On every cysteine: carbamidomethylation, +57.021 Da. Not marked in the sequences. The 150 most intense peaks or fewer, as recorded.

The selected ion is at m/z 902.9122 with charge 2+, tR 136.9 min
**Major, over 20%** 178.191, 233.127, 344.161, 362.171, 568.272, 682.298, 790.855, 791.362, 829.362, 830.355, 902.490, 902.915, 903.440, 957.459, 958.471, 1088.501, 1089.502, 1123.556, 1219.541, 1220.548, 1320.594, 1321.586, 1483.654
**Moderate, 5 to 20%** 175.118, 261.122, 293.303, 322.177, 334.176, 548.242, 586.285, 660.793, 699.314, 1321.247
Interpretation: (-17.03)-QIPYTMMKFACFER (firm)
Chemical formula: C82H121N19O21S3
Monoisotopic mass: 1803.8147 Da
Bonds covered: 9 of 13
Source protein: Solute carrier family 25 member 3 (SLC25A3, Q00325)
Protein positions: 227-240
Neutral mass: 1803.810 Da
Order taken from the database: Q1-I2, A10-E13
Interpreted peaks: 175.118 = y(1) | 682.298 = y(5) | 829.362 = y(6) | 957.459 = y(7) | 1088.501 = y(8) | 1219.541 = y(9) | 1320.594 = y(10) | 660.793 = y(10)++ | 1483.654 = y(11) | 790.855 = y(12)++ | 322.177 = b(3) | 586.285 = b(5) | 568.272 = b(5)-H2O | 699.314 = b(6)-H2O | 830.355 = b(7)-H2O | 902.915 = parent++ | 233.127 = int PY-CO | 261.122 = int PY | 344.161 = int PYT-H2O | 362.171 = int PYT | 791.362 = y(12)++ isotope | 958.471 = y(7) isotope | 1089.502 = y(8) isotope | 1220.548 = y(9) isotope | 1321.586 = y(10) isotope

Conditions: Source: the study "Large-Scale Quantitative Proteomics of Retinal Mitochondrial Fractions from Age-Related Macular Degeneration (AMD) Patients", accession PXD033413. organism=Homo sapiens. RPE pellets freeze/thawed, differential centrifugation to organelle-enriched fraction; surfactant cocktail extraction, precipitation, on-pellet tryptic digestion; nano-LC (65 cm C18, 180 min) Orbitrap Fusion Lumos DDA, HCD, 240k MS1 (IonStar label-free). Sample conditions: material: retinal pigment epithelium, organelle-enriched fraction; clinical group: no AMD (Minnesota Grading System stage 1). Enzyme used for proteolysis: trypsin. Analysis was carried out on Orbitrap Fusion Lumos.